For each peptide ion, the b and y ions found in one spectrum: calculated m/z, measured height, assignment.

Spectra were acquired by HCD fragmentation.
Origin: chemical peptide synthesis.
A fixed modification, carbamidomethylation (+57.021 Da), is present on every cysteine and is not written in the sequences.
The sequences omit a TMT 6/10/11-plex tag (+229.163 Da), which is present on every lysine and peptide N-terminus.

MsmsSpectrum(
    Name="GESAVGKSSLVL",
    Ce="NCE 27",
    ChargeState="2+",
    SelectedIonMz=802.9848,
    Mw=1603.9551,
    mz=[287.192, 416.234, 503.266, 544.329, 574.303, 587.845, 631.361, 673.372, 687.903, 730.393, 737.438, 932.598, 1031.666, 1189.735],
    intensity=[2, 8, 2, 8, 2, 5, 14, 7, 52, 1, 100, 5, 2, 2],
    label=["b1", "b2", "b3", "b7²⁺", "b4", "b8²⁺", "b9²⁺", "b5", "b10²⁺", "b6", "b11²⁺", "y7", "y8", "y10"]
)

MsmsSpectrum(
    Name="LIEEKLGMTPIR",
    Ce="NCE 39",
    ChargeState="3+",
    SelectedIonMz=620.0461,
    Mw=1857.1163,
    mz=[175.119, 288.203, 343.254, 385.256, 456.338, 486.303, 536.344, 572.857, 585.381, 592.886, 617.344, 621.397, 637.379, 674.365, 686.917, 701.900, 714.424, 737.441, 758.442, 785.968, 787.449, 842.510],
    intensity=[100, 3, 67, 22, 25, 9, 42, 24, 23, 29, 5, 64, 29, 22, 56, 22, 17, 64, 42, 5, 14, 36],
    label=["y1", "y2", "b1", "y3", "b2", "y4", "b5²⁺", "y8²⁺", "b3", "b6²⁺", "y5", "b7²⁺", "y9²⁺", "y6", "b8²⁺", "y10²⁺", "b4", "b9²⁺", "y11²⁺", "b10²⁺", "y7", "b11²⁺"]
)

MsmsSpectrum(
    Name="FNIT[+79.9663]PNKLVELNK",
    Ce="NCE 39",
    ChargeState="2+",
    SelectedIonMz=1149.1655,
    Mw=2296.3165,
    mz=[376.276, 377.239, 490.319, 491.282, 603.403, 604.366, 651.431, 732.445, 733.912, 756.979, 831.514, 944.598, 1301.856, 1512.951],
    intensity=[53, 46, 33, 100, 44, 41, 7, 47, 6, 82, 32, 24, 10, 54],
    label=["y1", "b1", "y2", "b2", "y3", "b3", "y7²⁺", "y4", "b8²⁺", "y9²⁺", "y5", "y6", "y7", "y9"]
)

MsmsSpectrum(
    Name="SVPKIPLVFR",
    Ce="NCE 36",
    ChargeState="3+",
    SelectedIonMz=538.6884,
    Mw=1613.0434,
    mz=[175.119, 317.202, 416.271, 435.794, 492.336, 540.863, 597.405, 599.897, 631.393, 646.939, 720.473],
    intensity=[72, 21, 33, 60, 81, 19, 100, 78, 42, 56, 24],
    label=["y1", "b1", "b2", "b4²⁺", "b5²⁺", "b6²⁺", "b7²⁺", "y8²⁺", "y5", "b8²⁺", "b9²⁺"]
)

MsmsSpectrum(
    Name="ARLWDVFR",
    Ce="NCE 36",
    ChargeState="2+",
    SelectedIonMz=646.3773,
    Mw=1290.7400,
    mz=[175.119, 301.207, 322.187, 421.256, 436.253, 457.308, 485.787, 496.277, 536.283, 559.321, 722.362, 756.472, 835.446, 871.499, 970.567, 1117.636],
    intensity=[71, 7, 6, 100, 30, 8, 7, 4, 4, 9, 5, 5, 10, 85, 9, 29],
    label=["y1", "b1", "y2", "y3", "b5²⁺", "b2", "b6²⁺", "y7²⁺", "y4", "b7²⁺", "y5", "b4", "y6", "b5", "b6", "b7"]
)

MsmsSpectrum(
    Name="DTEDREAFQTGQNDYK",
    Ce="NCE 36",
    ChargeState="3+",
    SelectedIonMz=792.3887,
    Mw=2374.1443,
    mz=[345.197, 376.276, 423.711, 446.245, 488.233, 523.751, 527.772, 539.339, 575.287, 597.285, 654.366, 661.315, 690.314, 711.839, 740.349, 768.409, 804.379, 843.426, 846.415, 861.400, 896.468, 900.939, 918.914, 953.489, 965.461, 975.458, 1000.445, 1015.984, 1046.495, 1054.537, 1182.595, 1193.564, 1321.622, 1329.664, 1400.701, 1422.670, 1479.691, 1529.743, 1721.793, 1836.820],
    intensity=[27, 39, 11, 6, 8, 5, 1, 100, 21, 7, 21, 19, 44, 8, 11, 29, 18, 36, 3, 11, 7, 18, 85, 30, 3, 3, 9, 27, 4, 24, 7, 7, 7, 6, 4, 2, 3, 5, 1, 3],
    label=["b1", "y1", "b5²⁺", "b2", "b6²⁺", "b7²⁺", "y7²⁺", "y2", "b3", "b8²⁺", "y3", "b9²⁺", "b4", "b10²⁺", "b11²⁺", "y4", "b12²⁺", "y12²⁺", "b5", "b13²⁺", "y5", "y13²⁺", "b14²⁺", "y6", "y14²⁺", "b6", "b15²⁺", "y15²⁺", "b7", "y7", "y8", "b8", "b9", "y9", "y10", "b10", "b11", "y11", "b13", "b14"]
)

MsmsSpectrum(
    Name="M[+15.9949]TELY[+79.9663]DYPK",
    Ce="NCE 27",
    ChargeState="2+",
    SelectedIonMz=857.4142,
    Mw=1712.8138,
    mz=[376.276, 377.206, 473.328, 478.253, 607.296, 636.392, 720.380, 751.419, 963.410, 994.448, 1078.437, 1107.532, 1236.575, 1241.500, 1337.623],
    intensity=[16, 19, 53, 9, 12, 100, 6, 5, 2, 4, 32, 7, 1, 11, 6],
    label=["y1", "b1", "y2", "b2", "b3", "y3", "b4", "y4", "b5", "y5", "b6", "y6", "y7", "b7", "y8"]
)

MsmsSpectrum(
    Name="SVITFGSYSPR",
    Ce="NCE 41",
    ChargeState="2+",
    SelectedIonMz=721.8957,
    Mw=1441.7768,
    mz=[175.119, 272.172, 317.202, 359.204, 416.271, 522.267, 529.355, 609.299, 630.402, 666.321, 777.471, 813.389, 834.492, 914.437, 921.524, 1027.521, 1084.588, 1126.589, 1171.620],
    intensity=[50, 42, 100, 15, 84, 8, 60, 5, 59, 15, 16, 16, 36, 24, 29, 18, 3, 13, 3],
    label=["y1", "y2", "b1", "y3", "b2", "y4", "b3", "y5", "b4", "y6", "b5", "y7", "b6", "y8", "b7", "y9", "b8", "y10", "b9"]
)

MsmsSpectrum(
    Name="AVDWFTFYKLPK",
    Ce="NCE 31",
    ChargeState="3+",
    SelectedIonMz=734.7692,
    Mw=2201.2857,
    mz=[301.207, 376.276, 400.276, 472.339, 473.328, 515.303, 553.871, 586.413, 627.405, 677.929, 701.382, 751.463, 808.948, 844.502, 848.450, 865.490, 902.016, 914.016, 943.670, 949.498, 951.550, 1096.567, 1106.734, 1253.802, 1259.630, 1354.850, 1616.888, 1729.972],
    intensity=[22, 10, 16, 17, 100, 74, 19, 27, 17, 17, 15, 12, 59, 72, 13, 67, 21, 1, 10, 12, 19, 8, 7, 3, 6, 4, 1, 2],
    label=["b1", "y1", "b2", "y4²⁺", "y2", "b3", "y5²⁺", "y3", "y6²⁺", "y7²⁺", "b4", "y8²⁺", "b9²⁺", "y9²⁺", "b5", "b10²⁺", "y10²⁺", "b11²⁺", "y4", "b6", "y11²⁺", "b7", "y5", "y6", "b8", "y7", "b9", "b10"]
)

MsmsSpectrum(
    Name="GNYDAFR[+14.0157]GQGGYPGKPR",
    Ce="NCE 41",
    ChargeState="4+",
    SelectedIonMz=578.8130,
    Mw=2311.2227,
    mz=[175.119, 272.172, 287.192, 392.256, 401.235, 473.787, 502.298, 530.809, 534.277, 545.309, 564.298, 583.651, 594.838, 623.349, 626.817, 638.006, 676.020, 679.325, 681.027, 683.839, 713.378, 750.362, 765.370, 783.504, 817.460, 897.430, 1013.526, 1060.610, 1245.690],
    intensity=[23, 25, 8, 32, 27, 6, 3, 25, 4, 83, 20, 3, 11, 63, 4, 3, 6, 100, 15, 33, 17, 34, 15, 23, 6, 11, 3, 4, 4],
    label=["y1", "y2", "b1", "y5²⁺", "b2", "y6²⁺", "y7²⁺", "y8²⁺", "b7²⁺", "y13³⁺", "b3", "y14³⁺", "y9²⁺", "y10²⁺", "b9²⁺", "y15³⁺", "y16³⁺", "b4", "b15³⁺", "b11²⁺", "b16³⁺", "b5", "b12²⁺", "y5", "y13²⁺", "b6", "y16²⁺", "y8", "y10"]
)

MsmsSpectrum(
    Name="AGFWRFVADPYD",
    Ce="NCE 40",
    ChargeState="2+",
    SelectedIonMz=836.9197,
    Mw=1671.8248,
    mz=[297.108, 301.207, 358.229, 394.161, 497.777, 505.297, 547.311, 582.829, 640.343, 688.869, 691.377, 1164.652, 1279.678],
    intensity=[13, 12, 11, 12, 7, 35, 9, 12, 100, 3, 13, 2, 6],
    label=["y2", "b1", "b2", "y3", "b6²⁺", "b3", "b7²⁺", "b8²⁺", "b9²⁺", "b10²⁺", "b4", "b8", "b9"]
)